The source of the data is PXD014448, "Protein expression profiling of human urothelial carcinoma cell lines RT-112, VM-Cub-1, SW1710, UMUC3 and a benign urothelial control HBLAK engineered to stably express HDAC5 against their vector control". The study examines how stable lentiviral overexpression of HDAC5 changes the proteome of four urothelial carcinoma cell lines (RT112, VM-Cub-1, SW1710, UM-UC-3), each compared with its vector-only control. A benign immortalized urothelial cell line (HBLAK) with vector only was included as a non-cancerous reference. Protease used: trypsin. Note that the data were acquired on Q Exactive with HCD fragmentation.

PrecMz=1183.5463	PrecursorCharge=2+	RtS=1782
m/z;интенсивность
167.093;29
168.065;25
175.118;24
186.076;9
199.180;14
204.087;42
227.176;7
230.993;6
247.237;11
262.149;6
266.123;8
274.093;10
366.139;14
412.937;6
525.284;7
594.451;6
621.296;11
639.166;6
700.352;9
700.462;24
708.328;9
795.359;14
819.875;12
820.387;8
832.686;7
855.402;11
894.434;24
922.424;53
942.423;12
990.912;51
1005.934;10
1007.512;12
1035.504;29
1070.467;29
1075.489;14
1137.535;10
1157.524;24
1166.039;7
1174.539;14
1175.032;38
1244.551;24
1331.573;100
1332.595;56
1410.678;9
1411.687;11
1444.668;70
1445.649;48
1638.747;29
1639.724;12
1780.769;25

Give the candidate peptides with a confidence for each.
LLEGEDAH(cam)LSSSQFSSGSQSSR
Est. probability: 0.90

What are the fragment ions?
{"175.118": "y1", "199.180": "a2", "227.176": "b2", "262.149": "y2", "266.123": "int. AH(cam)", "621.296": "y6", "708.328": "y7", "795.359": "y8", "819.875": "y15 2+", "855.402": "y16 2+", "894.434": "a8", "922.424": "b8", "942.423": "y9", "1005.934": "y19 2+", "1007.512": "a9", "1035.504": "b9", "1070.467": "y10", "1157.524": "y11", "1174.539": "prec-H2O 2+", "1175.032": "prec-NH3 2+", "1244.551": "y12", "1331.573": "y13", "1444.668": "y14", "1638.747": "y15"}

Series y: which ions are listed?
y1, y2, y6, y7, y8, y9, y10, y11, y12, y13, y14, y15, y16 and y19.

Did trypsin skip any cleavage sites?
No site was missed.

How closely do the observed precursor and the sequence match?
Theoretical m/z 1183.5464; mass error -0.1 ppm.